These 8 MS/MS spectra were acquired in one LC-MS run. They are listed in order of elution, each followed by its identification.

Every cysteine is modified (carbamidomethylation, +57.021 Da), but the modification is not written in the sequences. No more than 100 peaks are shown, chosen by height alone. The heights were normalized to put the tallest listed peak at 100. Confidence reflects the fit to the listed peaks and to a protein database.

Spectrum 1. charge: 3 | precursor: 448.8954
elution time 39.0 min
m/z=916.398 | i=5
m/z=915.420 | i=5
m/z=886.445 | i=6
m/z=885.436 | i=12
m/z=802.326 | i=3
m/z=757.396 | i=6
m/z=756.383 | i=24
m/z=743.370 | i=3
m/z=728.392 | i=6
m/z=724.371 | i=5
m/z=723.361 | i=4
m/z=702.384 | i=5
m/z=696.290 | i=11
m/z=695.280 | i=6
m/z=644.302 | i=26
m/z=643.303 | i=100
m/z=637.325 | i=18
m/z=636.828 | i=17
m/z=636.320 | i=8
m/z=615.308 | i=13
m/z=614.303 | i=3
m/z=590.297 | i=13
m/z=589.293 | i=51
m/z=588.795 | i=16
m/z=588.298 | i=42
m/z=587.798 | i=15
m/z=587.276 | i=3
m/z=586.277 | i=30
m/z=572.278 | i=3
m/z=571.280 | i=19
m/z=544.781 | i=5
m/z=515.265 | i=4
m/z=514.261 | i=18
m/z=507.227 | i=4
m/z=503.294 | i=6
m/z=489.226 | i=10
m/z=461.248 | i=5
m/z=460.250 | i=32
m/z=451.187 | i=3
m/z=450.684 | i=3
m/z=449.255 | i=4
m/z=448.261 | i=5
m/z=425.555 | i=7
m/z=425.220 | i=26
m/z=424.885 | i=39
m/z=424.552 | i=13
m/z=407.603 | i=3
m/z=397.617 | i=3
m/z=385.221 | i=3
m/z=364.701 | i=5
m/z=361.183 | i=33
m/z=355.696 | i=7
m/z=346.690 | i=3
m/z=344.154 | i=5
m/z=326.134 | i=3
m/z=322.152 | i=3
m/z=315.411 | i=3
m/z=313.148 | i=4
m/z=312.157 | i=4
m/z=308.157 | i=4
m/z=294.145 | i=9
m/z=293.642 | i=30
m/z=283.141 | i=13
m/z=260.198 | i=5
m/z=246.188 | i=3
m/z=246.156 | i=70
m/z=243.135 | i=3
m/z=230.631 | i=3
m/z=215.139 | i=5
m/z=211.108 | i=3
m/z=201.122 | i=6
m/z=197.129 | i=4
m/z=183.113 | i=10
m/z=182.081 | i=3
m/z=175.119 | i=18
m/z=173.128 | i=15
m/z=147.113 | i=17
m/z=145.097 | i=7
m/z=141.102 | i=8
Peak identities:
175.119  y1
246.156  y2
361.183  y3
460.250  y4
230.631  y4^2+
589.293  y5
702.384  y6
385.221  b3
514.261  b4
643.303  b5
322.152  b5^2+
756.383  b6
885.436  b7
344.154  y3-NH3
571.280  y5-H2O
614.303  y10-H2O^2+
313.148  b5-H2O^2+
615.308  a5
728.392  a6
215.139  internal-EI-CO
243.135  internal-EI
515.265  b4 isotope
572.278  y5-H2O isotope
590.297  y5 isotope
644.302  b5 isotope
886.445  b7 isotope
Proposed sequence: VREEEIEVDAR (very high, 99%)
Mass error: -2.8 ppm; Explained intensity: 49%; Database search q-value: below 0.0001

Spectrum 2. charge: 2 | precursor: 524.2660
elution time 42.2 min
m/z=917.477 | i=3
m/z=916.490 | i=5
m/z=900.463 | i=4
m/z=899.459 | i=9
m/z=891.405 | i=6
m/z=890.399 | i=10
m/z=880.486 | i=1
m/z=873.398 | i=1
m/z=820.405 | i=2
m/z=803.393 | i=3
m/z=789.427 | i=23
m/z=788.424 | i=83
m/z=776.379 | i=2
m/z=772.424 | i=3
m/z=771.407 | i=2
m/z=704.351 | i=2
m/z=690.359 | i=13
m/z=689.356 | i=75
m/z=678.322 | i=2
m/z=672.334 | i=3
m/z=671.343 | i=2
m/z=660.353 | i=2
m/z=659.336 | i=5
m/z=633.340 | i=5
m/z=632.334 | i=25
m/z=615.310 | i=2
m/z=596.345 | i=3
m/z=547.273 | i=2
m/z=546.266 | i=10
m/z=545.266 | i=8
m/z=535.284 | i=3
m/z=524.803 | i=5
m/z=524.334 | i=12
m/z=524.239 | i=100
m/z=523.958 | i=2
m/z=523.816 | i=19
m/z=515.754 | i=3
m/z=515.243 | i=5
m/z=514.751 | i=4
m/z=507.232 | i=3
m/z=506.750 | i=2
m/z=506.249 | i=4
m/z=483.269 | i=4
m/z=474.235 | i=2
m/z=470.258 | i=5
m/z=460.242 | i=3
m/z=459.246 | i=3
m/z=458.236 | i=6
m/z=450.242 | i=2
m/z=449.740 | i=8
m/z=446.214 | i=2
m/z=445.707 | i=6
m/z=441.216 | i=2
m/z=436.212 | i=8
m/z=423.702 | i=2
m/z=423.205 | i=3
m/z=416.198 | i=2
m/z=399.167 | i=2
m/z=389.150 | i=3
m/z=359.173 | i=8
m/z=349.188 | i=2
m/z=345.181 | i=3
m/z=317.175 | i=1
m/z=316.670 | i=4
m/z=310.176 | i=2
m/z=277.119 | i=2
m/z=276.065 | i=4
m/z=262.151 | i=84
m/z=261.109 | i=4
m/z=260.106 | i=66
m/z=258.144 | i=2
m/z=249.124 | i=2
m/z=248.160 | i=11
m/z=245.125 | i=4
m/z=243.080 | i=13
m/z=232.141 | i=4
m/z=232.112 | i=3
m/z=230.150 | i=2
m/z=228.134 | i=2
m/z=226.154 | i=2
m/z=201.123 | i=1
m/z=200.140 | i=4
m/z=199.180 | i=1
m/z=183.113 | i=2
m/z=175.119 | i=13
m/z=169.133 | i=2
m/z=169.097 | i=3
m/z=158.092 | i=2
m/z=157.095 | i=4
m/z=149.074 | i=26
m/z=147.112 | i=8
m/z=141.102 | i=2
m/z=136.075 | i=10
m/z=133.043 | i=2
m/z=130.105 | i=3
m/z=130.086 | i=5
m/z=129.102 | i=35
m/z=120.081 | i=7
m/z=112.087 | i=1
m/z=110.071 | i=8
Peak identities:
175.119  y1
262.151  y2
349.188  y3
436.212  y4
535.284  y5
632.334  y6
316.670  y6^2+
689.356  y7
345.181  y7^2+
788.424  y8
916.490  y9
260.106  b2
359.173  b3
416.198  b4
873.398  b9
158.092  y1-NH3
245.125  y2-NH3
615.310  y6-NH3
671.343  y7-H2O
672.334  y7-NH3
771.407  y8-NH3
899.459  y9-NH3
449.740  y9-H2O^2+
243.080  b2-NH3
399.167  b4-NH3
232.112  a2
129.102  internal-VG-CO
157.095  internal-VG
200.140  internal-QV-CO
228.134  internal-QV
112.087  imm(R-NH3)
130.105  internal-VG-CO isotope
261.109  b2 isotope
317.175  y6^2+ isotope
450.242  y9-H2O^2+ isotope
633.340  y6 isotope
690.359  y7 isotope
789.427  y8 isotope
900.463  y9-NH3 isotope
Proposed sequence: MQVGPVSSSR (very high, 99%)
Mass error: -0.4 ppm; Explained intensity: 59%; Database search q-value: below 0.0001

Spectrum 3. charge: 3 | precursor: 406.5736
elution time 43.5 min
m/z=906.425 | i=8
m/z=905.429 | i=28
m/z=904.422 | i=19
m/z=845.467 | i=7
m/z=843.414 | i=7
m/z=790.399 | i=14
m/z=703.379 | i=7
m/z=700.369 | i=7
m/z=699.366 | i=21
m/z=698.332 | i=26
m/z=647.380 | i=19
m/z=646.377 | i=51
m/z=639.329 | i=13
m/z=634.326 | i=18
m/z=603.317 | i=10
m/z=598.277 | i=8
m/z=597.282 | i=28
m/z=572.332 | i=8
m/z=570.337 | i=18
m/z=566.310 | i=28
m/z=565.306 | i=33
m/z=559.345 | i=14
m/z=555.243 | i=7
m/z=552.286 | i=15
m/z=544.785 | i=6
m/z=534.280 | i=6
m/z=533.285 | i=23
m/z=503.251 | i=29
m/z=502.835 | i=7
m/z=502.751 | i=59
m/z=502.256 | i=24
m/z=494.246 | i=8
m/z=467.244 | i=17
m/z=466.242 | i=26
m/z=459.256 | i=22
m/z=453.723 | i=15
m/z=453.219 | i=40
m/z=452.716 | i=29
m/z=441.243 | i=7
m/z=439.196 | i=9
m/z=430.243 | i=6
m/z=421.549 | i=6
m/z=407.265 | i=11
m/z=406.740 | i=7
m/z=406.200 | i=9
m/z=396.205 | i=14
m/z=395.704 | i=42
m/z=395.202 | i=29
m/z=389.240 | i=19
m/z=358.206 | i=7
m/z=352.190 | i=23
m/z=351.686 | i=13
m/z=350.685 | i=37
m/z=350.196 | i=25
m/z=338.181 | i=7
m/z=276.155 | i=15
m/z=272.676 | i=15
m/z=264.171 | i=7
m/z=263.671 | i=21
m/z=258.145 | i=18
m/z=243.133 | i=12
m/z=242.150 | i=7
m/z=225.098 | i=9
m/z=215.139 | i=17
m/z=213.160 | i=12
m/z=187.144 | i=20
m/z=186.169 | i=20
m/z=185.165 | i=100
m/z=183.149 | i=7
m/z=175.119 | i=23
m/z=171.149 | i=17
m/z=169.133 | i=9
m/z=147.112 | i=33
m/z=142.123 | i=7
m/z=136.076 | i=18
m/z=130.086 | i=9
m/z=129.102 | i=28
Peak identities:
147.112  y1
276.155  y2
389.240  y3
559.345  y5
646.377  y6
358.206  b3
459.256  b4
129.102  y1-H2O
130.086  y1-NH3
258.145  y2-H2O
441.243  b4-H2O
699.366  b7-NH3
647.380  y6 isotope
700.369  b7-NH3 isotope
Proposed sequence: TKQTISGILEK (very high, 99%)
Mass error: -3.1 ppm; Explained intensity: 19%; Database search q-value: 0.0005

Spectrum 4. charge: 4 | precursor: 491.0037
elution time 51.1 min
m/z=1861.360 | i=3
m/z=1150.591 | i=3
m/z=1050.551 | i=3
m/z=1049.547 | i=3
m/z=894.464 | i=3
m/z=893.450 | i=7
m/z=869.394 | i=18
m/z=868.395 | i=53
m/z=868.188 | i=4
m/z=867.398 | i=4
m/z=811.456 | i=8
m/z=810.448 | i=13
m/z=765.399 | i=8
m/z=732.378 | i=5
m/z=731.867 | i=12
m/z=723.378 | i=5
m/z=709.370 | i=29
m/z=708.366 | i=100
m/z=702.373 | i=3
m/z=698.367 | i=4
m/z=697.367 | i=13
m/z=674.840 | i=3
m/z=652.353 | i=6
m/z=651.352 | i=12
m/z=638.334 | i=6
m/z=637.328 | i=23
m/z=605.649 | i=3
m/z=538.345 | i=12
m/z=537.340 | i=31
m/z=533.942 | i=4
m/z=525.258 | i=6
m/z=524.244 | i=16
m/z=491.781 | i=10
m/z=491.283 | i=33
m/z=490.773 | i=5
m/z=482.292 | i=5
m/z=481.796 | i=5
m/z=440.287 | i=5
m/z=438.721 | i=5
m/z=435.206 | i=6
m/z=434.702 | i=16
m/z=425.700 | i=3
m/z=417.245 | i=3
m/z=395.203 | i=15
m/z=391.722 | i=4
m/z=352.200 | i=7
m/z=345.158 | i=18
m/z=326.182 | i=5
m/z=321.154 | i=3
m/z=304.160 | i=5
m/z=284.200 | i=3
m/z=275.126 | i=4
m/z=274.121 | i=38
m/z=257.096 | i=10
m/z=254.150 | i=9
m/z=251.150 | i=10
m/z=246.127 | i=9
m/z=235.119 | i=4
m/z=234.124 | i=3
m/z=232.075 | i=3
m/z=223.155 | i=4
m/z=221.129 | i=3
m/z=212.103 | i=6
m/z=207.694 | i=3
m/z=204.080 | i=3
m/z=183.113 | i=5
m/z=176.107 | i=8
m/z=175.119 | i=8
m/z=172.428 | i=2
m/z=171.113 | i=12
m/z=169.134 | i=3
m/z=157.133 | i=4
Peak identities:
175.119  y1
304.160  y2
417.245  y3
651.352  y5
326.182  y5^2+
765.399  y6
893.450  y7
1049.547  y9
1150.591  y10
731.867  y13^2+
533.942  y14^3+
438.721  y7-NH3^2+
674.840  y12-NH3^2+
221.129  a2
652.353  y5 isotope
1050.551  y9 isotope
Proposed sequence: FTLHPNTTGVQNPHIER (high, 90%)
Mass error: -3.0 ppm; Explained intensity: 12%; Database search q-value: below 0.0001
Apparently also in the isolation window: ICALEGYR/2 at m/z 491.24, with b2 274.121, b3 345.158, y3 395.203, y4 524.244, y5 637.328, y6 708.366, y7 868.395

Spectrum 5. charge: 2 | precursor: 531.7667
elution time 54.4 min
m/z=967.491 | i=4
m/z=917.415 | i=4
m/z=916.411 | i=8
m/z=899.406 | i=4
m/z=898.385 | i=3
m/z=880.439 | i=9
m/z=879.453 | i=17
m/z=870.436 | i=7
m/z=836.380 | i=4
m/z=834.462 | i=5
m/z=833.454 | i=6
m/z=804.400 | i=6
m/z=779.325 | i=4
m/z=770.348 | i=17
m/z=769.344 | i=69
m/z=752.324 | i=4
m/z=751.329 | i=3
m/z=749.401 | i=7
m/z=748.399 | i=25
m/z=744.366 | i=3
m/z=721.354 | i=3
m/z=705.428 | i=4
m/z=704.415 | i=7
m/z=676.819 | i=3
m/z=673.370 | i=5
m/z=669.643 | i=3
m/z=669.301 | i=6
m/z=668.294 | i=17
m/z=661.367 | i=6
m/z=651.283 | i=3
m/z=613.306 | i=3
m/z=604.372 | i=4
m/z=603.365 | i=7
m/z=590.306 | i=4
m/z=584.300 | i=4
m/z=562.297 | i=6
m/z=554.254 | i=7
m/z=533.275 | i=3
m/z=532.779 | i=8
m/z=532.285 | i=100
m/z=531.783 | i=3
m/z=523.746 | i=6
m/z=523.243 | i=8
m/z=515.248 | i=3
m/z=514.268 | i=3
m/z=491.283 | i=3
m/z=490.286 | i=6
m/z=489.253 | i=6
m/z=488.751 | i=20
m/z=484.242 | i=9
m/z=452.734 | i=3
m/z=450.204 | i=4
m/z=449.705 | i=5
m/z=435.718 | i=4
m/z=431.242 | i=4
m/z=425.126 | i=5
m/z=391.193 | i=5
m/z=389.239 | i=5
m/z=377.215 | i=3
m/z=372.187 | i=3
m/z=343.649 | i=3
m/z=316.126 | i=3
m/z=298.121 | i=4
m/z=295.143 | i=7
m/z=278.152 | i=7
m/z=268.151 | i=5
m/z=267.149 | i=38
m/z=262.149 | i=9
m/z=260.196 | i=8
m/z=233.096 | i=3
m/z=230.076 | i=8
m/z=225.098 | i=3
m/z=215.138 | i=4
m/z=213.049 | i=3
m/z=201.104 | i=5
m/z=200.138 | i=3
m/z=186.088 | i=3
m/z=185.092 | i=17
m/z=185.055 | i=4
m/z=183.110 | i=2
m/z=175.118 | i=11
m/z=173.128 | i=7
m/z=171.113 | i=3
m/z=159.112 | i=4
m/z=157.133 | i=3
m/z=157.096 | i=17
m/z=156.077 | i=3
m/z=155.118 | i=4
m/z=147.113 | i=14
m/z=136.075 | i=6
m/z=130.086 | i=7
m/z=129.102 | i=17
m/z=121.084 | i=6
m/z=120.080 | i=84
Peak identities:
147.113  y1
260.196  y2
389.239  y3
490.286  y4
603.365  y5
704.415  y6
833.454  y7
230.076  b2
916.411  b8
129.102  y1-H2O
130.086  y1-NH3
213.049  b2-NH3
899.406  b8-NH3
604.372  y5 isotope
834.462  y7 isotope
917.415  b8 isotope
Proposed sequence: DNETLTELK (high, 90%)
Mass error: -4.9 ppm; Explained intensity: 13%; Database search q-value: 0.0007
Apparently also in the isolation window: FFTNYESR/2 at m/z 532.24, with y1 175.118, y2 262.149, b2 295.143, y3 391.193, y4 554.254, y5 668.294, y6 769.344

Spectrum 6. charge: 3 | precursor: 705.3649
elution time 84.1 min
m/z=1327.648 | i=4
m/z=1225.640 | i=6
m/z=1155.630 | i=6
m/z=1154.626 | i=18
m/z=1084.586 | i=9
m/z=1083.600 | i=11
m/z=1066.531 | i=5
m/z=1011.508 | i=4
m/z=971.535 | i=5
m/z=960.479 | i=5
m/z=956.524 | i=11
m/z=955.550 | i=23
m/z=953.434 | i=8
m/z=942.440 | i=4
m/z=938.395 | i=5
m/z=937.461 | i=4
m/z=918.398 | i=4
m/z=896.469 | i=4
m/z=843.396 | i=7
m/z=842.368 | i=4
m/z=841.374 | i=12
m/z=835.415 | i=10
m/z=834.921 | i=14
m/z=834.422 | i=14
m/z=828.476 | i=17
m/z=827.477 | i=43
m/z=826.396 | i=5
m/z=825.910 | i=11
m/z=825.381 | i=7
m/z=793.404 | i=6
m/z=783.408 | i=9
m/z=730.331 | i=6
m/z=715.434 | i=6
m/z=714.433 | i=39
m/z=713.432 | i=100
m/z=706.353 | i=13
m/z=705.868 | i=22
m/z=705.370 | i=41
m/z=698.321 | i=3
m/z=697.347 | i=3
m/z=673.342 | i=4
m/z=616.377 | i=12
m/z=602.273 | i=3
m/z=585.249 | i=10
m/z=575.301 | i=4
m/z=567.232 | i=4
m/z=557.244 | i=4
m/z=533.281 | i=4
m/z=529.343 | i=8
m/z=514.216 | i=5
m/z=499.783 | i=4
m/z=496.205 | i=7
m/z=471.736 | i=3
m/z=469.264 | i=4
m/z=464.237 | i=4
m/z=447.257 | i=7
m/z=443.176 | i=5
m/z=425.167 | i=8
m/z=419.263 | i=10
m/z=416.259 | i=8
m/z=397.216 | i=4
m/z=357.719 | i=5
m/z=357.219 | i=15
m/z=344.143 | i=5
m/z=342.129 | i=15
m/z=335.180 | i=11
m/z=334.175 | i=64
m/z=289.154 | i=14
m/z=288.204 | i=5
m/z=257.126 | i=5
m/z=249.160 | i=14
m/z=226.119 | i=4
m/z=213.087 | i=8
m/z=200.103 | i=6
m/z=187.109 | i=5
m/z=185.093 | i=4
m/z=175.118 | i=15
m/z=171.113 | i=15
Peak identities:
175.118  y1
288.204  y2
416.259  y3
529.343  y4
616.377  y5
713.432  y6
357.219  y6^2+
827.477  y7
955.550  y8
1083.600  y9
1154.626  y10
1225.640  y11
834.422  y15^2+
171.113  b2
334.175  b3
447.257  b4
960.479  b9
469.264  y8-H2O^2+
825.910  y15-NH3^2+
942.440  b9-H2O
419.263  a4
705.370  p^3+
185.093  internal-PS
200.103  internal-AQ
213.087  internal-PD
257.126  internal-QQ
342.129  internal-PDE
443.176  internal-PDET
514.216  internal-PDETA
585.249  internal-PDETAA
335.180  b3 isotope
357.719  y6^2+ isotope
714.433  y6 isotope
715.434  y6 2nd isotope
828.476  y7 isotope
834.921  y15^2+ isotope
835.415  y15^2+ 2nd isotope
1155.630  y10 isotope
Proposed sequence: VAYIPDETAAQQNPSLQLR (very high, 99%)
Mass error: -3.5 ppm; Explained intensity: 70%; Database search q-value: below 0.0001

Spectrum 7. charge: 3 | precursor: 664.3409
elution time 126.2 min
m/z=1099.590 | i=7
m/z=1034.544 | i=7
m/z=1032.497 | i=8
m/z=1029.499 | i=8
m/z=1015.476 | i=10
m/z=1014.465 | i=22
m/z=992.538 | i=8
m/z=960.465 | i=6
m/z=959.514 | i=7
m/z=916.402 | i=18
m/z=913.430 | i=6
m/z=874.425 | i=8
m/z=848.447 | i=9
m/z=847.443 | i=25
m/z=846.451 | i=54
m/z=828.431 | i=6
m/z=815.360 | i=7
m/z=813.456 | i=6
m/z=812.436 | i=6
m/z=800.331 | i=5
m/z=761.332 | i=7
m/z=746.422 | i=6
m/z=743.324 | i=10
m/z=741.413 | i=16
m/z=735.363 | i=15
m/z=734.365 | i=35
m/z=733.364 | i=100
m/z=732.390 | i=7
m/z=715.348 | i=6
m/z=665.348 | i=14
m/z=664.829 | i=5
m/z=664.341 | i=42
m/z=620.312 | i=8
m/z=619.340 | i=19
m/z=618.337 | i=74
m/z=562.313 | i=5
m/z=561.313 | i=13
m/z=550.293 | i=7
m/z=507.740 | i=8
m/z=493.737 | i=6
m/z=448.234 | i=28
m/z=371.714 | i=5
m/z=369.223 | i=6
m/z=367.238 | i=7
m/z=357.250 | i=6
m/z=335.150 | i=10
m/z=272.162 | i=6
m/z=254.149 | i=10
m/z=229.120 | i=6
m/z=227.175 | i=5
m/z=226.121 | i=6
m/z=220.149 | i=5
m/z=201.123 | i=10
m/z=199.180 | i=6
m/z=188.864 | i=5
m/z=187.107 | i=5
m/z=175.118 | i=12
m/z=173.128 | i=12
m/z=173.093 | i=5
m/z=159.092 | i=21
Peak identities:
175.118  y1
335.150  y2
448.234  y3
561.313  y4
618.337  y5
733.364  y6
846.451  y7
201.123  b2
761.332  b7
874.425  b8
1032.497  b10
715.348  y6-H2O
828.431  y7-H2O
1099.590  y10-H2O
550.293  y10-H2O^2+
743.324  b7-H2O
913.430  b9-H2O
1014.465  b10-H2O
173.128  a2
664.341  p^3+
199.180  internal-LL-CO
227.175  internal-LL
229.120  internal-LD
254.149  internal-IGT-H2O
272.162  internal-IGT
562.313  y4 isotope
619.340  y5 isotope
734.365  y6 isotope
735.363  y6 2nd isotope
1015.476  b10-H2O isotope
Proposed sequence: LSSQEESIGTLLDGIICR (very high, 99%)
Mass error: -1.6 ppm; Explained intensity: 69%; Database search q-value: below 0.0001

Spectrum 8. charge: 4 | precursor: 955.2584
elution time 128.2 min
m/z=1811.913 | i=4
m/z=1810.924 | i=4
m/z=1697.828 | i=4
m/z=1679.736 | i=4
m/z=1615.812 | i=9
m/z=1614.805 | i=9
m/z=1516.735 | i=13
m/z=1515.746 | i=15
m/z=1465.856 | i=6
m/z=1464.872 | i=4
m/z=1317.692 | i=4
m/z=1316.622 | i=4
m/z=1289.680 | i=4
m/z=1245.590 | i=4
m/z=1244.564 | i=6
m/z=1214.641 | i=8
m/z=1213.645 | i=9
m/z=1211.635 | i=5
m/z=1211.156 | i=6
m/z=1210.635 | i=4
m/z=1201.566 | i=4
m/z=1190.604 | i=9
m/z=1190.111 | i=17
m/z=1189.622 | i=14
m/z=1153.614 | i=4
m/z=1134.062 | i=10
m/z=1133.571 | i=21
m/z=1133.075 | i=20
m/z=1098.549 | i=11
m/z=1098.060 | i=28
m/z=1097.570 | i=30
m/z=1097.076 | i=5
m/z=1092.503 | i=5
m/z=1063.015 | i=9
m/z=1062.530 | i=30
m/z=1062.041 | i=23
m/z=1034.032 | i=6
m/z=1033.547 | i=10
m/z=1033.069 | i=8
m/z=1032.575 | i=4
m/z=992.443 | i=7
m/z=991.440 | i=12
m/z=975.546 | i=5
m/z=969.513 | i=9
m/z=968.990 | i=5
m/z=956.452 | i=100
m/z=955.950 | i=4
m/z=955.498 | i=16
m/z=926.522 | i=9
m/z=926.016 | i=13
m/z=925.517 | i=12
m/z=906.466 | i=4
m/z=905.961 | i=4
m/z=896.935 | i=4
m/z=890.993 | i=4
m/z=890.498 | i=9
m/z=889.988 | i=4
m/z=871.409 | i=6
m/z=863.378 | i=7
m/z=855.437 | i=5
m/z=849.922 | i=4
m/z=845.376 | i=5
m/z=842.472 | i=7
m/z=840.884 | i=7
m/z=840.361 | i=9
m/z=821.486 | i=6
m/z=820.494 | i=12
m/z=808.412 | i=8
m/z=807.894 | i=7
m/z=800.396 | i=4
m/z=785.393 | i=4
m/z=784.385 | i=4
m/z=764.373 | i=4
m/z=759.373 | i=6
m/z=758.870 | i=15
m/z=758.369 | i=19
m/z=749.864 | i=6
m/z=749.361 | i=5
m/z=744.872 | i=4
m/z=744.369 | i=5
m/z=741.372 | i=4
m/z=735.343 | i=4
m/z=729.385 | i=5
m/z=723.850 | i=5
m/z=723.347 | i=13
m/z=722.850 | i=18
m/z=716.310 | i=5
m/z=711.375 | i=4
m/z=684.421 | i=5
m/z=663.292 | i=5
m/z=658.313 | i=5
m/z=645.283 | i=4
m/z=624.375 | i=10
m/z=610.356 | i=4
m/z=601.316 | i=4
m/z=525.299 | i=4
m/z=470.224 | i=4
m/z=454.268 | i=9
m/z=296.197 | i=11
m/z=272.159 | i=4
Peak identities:
684.421  y6
1464.872  y13
889.988  y16^2+
925.517  y17^2+
1097.076  y20^2+
1153.614  y21^2+
1210.635  y22^2+
729.385  b7
842.472  b8
711.375  b7-H2O
926.016  y17^2+ isotope
926.522  y17^2+ 2nd isotope
Proposed sequence: SFQGPVLIGSAQGGVNIEDVAAENPEAILKEPVDIIK (high, 90%)
Mass error: -2.7 ppm; Explained intensity: 9%; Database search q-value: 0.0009

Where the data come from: Species: Cricetulus griseus. Conditions of this sample: strain: CHO-K1 (monoclonal antibody producing); material: cells; medium: SFM-II; treatment: 37 °C (no shift). Peptides were produced with trypsin as the protease. The mass spectrometer used was Orbitrap Eclipse, with HCD as the fragmentation method.